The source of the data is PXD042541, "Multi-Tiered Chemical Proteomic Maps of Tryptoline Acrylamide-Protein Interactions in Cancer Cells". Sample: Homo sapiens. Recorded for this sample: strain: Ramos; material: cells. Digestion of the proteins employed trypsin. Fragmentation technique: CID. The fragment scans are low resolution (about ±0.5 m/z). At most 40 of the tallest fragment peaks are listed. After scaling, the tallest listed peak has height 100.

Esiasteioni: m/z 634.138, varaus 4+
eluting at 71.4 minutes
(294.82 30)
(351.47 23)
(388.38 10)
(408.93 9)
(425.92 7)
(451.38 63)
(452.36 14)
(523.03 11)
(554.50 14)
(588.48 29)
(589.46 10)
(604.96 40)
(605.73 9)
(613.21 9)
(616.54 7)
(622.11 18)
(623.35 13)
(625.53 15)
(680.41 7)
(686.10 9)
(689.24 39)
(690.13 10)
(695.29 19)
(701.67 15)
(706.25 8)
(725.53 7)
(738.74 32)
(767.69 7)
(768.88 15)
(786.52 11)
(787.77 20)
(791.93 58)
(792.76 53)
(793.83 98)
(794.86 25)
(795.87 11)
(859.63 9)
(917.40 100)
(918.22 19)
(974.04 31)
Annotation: 451.38 [y1 +K[TMTpro]], 588.48 [y2 +H], 294.82 [y2²⁺], 701.67 [y3 +L], 351.47 [y3²⁺], 408.93 [y4²⁺ +D], 706.25 [y13³⁺], 425.92 [b2²⁺ +[TMTpro]-LK[TMTpro]], 554.50 [b4²⁺ +QE], 604.96 [b5²⁺ +T], 689.24 [b7²⁺ +PA], 738.74 [b8²⁺ +V], 859.63 [b10²⁺ +LE], 917.40 [b11²⁺ +D], 974.04 [b12²⁺ +L], 695.29 [b13³⁺ +H], 452.36 [y1 13C], 589.46 [y2 13C]
Best candidate: [TMTpro]-LK[TMTpro]QETPAVLEDLHK[TMTpro]
Probability correct: 0.99
Modified residues: a TMTpro tag on the N-terminus, a TMTpro tag on K2 and a TMTpro tag on K14
Molecular formula: C96[13C]21H196N22[15N]6O32
Calculated mass: 2532.5097 Da
Intensity explained: 53%
Protein match: Polyamine-transporting ATPase 13A3 (ATP13A3, Q9H7F0)
Protein positions: 726-739
Organism: Homo sapiens
Stretches of unproven order: Q3-E4, P6-A7, L9-E10